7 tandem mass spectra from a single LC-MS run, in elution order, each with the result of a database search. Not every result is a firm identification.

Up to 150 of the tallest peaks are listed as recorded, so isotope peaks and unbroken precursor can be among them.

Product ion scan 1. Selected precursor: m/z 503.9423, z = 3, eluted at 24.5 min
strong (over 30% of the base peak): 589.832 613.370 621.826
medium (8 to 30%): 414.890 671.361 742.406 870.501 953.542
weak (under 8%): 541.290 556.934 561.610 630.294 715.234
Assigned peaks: 589.832 y10-CH4SO 2+, 613.370 y5, 621.826 y10 2+, 671.361 y11 2+, 742.406 y6, 870.501 y7, 953.542 y8-CH4SO
Proposed peptide: APVPQM(+15.99)KEPEVIR, likely; alternatively APVP(+15.99)QMKEPEVIR, long shot

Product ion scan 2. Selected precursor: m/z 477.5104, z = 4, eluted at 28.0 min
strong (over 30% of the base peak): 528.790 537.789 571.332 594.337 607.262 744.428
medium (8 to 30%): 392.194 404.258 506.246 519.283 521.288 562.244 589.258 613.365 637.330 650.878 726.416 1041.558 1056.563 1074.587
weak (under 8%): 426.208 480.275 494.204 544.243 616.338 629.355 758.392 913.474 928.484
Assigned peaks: 404.258 y3, 480.275 y8 2+, 519.283 y4, 528.790 y9-H2O 2+, 537.789 y9 2+, 589.258 b5-H2O, 594.337 y10 2+, 607.262 b5, 629.355 y5-H2O, 650.878 y11 2+, 726.416 y6-H2O, 744.428 y6, 1056.563 y9-H2O, 1074.587 y9
Proposed peptide: YDLNTIIS(+27.99)SKPKDEKK, long shot; alternatively YDLNTIISS(+27.99)KPKDEKK, long shot; alternatively YDLNTIISSK(+27.99)PKDEKK, long shot

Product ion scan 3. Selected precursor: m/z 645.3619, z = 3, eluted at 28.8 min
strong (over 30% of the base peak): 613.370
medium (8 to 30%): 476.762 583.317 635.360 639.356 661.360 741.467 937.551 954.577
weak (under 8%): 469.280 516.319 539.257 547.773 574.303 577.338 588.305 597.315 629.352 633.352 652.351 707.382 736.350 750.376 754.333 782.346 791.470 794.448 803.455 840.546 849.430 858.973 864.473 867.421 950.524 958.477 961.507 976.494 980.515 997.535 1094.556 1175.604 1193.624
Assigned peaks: 469.280 y8-NH3 2+, 516.319 y4, 539.257 b10-NH3 2+, 547.773 b10 2+, 588.305 b11-H2O 2+, 597.315 b11 2+, 613.370 y5, 639.356 prec-H2O 3+, 652.351 b12-H2O 2+, 661.360 b12 2+, 741.467 y6, 754.333 b7, 794.448 y14-H2O 2+, 803.455 y14 2+, 840.546 y7, 858.973 y15-H2O 2+, 867.421 b8, 937.551 y8-NH3, 954.577 y8, 980.515 b9, 1094.556 b10, 1175.604 b11-H2O, 1193.624 b11
Proposed peptide: AKESAKDIINVKPLIDR plus an aluminium ion in place of three protons (+23.958 Da), site not determined, very likely

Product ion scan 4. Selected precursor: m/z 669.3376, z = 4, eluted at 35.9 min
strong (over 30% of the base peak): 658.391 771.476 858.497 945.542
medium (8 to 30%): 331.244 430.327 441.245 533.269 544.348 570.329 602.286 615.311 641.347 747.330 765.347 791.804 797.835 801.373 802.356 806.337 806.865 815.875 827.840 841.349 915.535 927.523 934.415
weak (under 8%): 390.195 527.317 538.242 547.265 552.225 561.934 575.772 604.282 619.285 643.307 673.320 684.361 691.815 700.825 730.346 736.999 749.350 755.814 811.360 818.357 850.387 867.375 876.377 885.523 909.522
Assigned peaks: 390.195 b4, 441.245 internal-LNNV, 527.317 y5-NH3, 544.348 y5, 575.772 b10 2+, 602.286 b6, 658.391 y6, 673.320 b7, 691.815 b12-H2O 2+, 700.825 b12 2+, 765.347 b13 2+, 771.476 y7, 802.356 b8, 806.865 b14-H2O 2+, 815.875 b14 2+, 858.497 y8, 927.523 y9-H2O, 945.542 y9
Proposed peptide: SKSSPDAEK(+57.02)YYSETVSSLNNVLAK, likely

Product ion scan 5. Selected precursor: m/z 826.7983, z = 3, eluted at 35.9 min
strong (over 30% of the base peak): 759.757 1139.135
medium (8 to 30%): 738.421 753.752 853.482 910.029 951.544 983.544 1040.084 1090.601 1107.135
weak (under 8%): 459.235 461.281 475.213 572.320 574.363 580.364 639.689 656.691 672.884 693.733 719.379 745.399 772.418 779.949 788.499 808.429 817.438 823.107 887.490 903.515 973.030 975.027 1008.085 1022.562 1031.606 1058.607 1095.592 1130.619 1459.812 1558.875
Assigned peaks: 461.281 y5, 574.363 y6, 580.364 y11 2+, 719.379 internal-PTIM(+15.99)IF, 759.757 y21 3+, 772.418 b7, 779.949 y15 2+, 788.499 y8, 853.482 y16 2+, 903.515 y9, 910.029 y17 2+, 951.544 y18-CH4SO 2+, 975.027 y18-NH3 2+, 983.544 y18 2+, 1008.085 y19-CH4SO 2+, 1031.606 y10, 1040.084 y19 2+, 1058.607 y20-CH4SO 2+, 1090.601 y20 2+, 1107.135 y21-CH4SO 2+, 1130.619 y21-NH3 2+, 1139.135 y21 2+, 1459.812 y14, 1558.875 y15
Proposed peptide: SIPTIM(+15.99)IFVNGEKKDTIIGAVSK with an M+1 precursor, near certain
Theoretical neutral mass: 2476.3611 Da | Intensity explained: 83% | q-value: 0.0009 | Order taken from the database: S1-I2, N10-E12, T16-I17, G19-K23

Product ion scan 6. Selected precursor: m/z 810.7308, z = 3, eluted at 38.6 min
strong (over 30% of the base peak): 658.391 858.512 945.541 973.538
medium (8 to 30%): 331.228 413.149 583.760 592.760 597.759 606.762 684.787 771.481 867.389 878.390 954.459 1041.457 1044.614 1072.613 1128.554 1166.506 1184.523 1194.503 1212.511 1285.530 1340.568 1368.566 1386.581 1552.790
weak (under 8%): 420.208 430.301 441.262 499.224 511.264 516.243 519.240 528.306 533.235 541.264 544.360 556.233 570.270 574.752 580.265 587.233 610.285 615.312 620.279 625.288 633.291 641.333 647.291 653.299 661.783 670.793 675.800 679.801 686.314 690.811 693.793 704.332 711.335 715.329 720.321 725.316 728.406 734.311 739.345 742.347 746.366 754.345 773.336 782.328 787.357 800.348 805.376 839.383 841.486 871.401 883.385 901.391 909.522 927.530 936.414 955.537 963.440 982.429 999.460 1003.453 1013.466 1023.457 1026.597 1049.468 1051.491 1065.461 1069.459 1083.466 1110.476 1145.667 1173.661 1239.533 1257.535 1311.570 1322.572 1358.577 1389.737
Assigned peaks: 331.228 y3, 430.301 y4, 541.264 internal-PDAEK, 556.233 b10-NH3 2+, 587.233 b6, 658.391 y6, 684.787 b12-H2O 2+, 693.793 b12 2+, 704.332 internal-PDAEKY, 715.329 b7, 734.311 b13-H2O 2+, 771.481 y7, 841.486 y8-NH3, 858.512 y8, 878.390 b8, 927.530 y9-H2O, 945.541 y9, 1013.466 a9, 1023.457 b9-H2O, 1026.597 y10-H2O, 1041.457 b9, 1044.614 y10, 1110.476 b10-H2O, 1128.554 y20 2+, 1173.661 y11, 1239.533 b11-H2O, 1257.535 b11, 1358.577 a12, 1368.566 b12-H2O, 1386.581 b12, 1389.737 y13, 1552.790 y14
Proposed peptide: SSPDAEKYYSET(+27.99)VSSLNNVLAK, likely; alternatively SSPDAEKYYS(+27.99)ETVSSLNNVLAK, long shot; alternatively SSPDAEKYYSETVS(+27.99)SLNNVLAK, long shot

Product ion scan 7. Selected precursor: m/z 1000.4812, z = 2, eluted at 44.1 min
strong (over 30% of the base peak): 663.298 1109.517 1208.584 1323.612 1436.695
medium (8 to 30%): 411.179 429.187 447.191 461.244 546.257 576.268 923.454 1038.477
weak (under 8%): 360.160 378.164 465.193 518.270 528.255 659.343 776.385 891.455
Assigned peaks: 360.160 b3-H2O, 378.164 b3, 447.191 b4-H2O, 461.244 y4, 465.193 b4, 546.257 b5-H2O, 576.268 y5, 659.343 b6-H2O, 663.298 y6, 776.385 y7, 891.455 b8, 923.454 y8, 1038.477 y9, 1109.517 y10, 1208.584 y11, 1323.612 y12, 1436.695 y13
Proposed peptide: EFTSVIDVADFLSN(+0.98)GQEK, near certain
Theoretical neutral mass: 1998.9422 Da | Precursor error: +2.8 ppm | Intensity explained: 93% | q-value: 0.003 | Order taken from the database: E1-T3, G15-K18

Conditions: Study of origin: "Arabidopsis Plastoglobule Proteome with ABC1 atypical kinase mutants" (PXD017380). The sample material stems from Arabidopsis thaliana. Recorded for this sample: strain: Col-0; time: 2.5 weeks growth; medium: soil, 16 hour photoperiod. Protein cleavage by trypsin. Spectrometer: Q Exactive.